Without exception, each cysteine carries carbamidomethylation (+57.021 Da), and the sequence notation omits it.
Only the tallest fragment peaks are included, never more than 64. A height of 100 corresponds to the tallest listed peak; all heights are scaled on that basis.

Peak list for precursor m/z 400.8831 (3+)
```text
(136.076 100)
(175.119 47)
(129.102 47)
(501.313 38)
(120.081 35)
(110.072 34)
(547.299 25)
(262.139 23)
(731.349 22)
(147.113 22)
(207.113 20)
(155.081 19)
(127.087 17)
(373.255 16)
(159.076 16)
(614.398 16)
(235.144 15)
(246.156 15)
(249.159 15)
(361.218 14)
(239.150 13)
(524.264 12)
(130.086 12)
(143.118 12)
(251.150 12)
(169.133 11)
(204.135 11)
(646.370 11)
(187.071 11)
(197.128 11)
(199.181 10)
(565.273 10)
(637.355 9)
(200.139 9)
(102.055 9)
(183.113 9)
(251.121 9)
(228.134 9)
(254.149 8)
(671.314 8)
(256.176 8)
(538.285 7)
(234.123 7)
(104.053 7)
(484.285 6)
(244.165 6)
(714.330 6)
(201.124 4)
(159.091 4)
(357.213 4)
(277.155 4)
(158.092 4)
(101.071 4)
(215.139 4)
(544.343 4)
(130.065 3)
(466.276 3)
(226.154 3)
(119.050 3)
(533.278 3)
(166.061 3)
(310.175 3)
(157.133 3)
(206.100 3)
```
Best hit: LHYNEGLNIK
Confidence in the match: 90%
Modified residues: none
Formula: C54H85N15O16
Error: -2.0 ppm
Matched intensity: 29%
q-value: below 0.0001
Fragment assignments:
147.11 → y1
244.17 → y4^2
544.34 → y5
251.15 → b2
714.33 → b6
129.10 → y1-H2O
130.09 → y1-NH3
357.21 → y3-NH3
102.06 → immonium E
110.07 → immonium H
136.08 → immonium Y

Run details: Biological source: Homo sapiens. Recorded for this sample: material: tumor tissue; clinical group: adamantinomatous craniopharyngioma. Digestion enzyme: trypsin. Fragment spectra were generated by HCD and measured on Q Exactive Plus.